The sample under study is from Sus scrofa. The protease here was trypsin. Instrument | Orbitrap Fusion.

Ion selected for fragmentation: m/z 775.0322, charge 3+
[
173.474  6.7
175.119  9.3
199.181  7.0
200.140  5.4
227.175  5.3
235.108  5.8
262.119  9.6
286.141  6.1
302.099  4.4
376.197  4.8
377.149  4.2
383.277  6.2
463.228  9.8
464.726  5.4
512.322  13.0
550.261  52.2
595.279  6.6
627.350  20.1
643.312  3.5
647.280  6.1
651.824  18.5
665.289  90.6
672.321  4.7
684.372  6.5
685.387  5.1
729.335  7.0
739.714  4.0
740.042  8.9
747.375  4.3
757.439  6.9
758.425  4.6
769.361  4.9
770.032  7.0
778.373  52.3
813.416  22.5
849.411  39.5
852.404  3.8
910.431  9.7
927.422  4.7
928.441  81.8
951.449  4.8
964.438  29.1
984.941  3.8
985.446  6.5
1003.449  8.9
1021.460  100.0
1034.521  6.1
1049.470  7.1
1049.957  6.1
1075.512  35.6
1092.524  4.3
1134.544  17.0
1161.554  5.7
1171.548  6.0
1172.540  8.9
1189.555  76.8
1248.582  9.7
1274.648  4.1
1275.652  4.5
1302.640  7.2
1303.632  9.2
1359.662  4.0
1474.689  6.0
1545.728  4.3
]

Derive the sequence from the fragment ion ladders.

Precursor m/z 775.0322 at 3+ works out to 2322.075 Da neutral mass.

y series (read from the C-terminus; start 19.018, water plus a proton):
y1 175.119: +156.101 = R
y3 376.197: +201.078 = maybe N + S; order not shown
y4 463.228: +87.031 = S
y5 550.261: +87.033 = S
y6 665.289: +115.028 = D
y7 778.373: +113.084 = L/I
y8 849.411: +71.038 = A
y9 964.438: +115.027 = D
y10 1021.460: +57.022 = G
y11 1134.544: +113.084 = L/I
y12 1248.582: +114.038 = N
Subtracting the last y ion from MH+: 1074.50 = a gap of unknown composition

We read the b series from the N-terminus, starting from a proton (1.007):
b? 383.277: +382.270 = a gap of unknown composition
b? 512.322: +129.045 = E
b? 627.350: +115.028 = D
b? 684.372: +57.022 = G
b? 813.416: +129.044 = E
b? 928.441: +115.025 = D
b? 1075.512: +147.071 = F
b? 1189.555: +114.043 = N
b? 1302.640: +113.085 = L/I
b? 1359.662: +57.022 = G
b? 1474.689: +115.027 = D
b? 1545.728: +71.039 = A

Reading, N- to C-terminus: {382.270}EDGEDFNLGDALDSS{201.078}R (unresolved stretches are given as masses). I and L are not distinguished.

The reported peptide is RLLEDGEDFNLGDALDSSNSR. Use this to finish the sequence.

RLL accounts for the 382.270 gap (calc. 382.269).
NS accounts for the 201.078 gap (calc. 201.075).
Calculated mass 2322.072 Da; observed 2322.075 Da.

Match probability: 99%
Peak identities: 175.12 y1, 199.18 LL-CO internal, 227.18 LL internal, 262.12 FN internal, 286.14 LGD internal, 302.10 EDG internal, 376.20 y3, 377.15 DFN internal, 383.28 b3, 463.23 y4, 464.73 b8++, 512.32 b4, 550.26 y5, 595.28 b10++, 627.35 b5, 643.31 b11-NH3++, 647.28 y6-H2O, 651.82 b11++, 665.29 y6, 684.37 b6, 729.34 b13-NH3++, 769.36 p-NH3+++, 778.37 y7, 813.42 b7, 849.41 y8, 910.43 b8-H2O, 928.44 b8, 964.44 y9, 1003.45 y10-H2O, 1021.46 y10, 1075.51 b9, 1134.54 y11, 1161.55 a10, 1171.55 b10-H2O, 1189.56 b10, 1248.58 y12, 1274.65 a11, 1275.65 a11 13C, 1302.64 b11, 1303.63 b11 13C, 1359.66 b12, 1474.69 b13, 1545.73 b14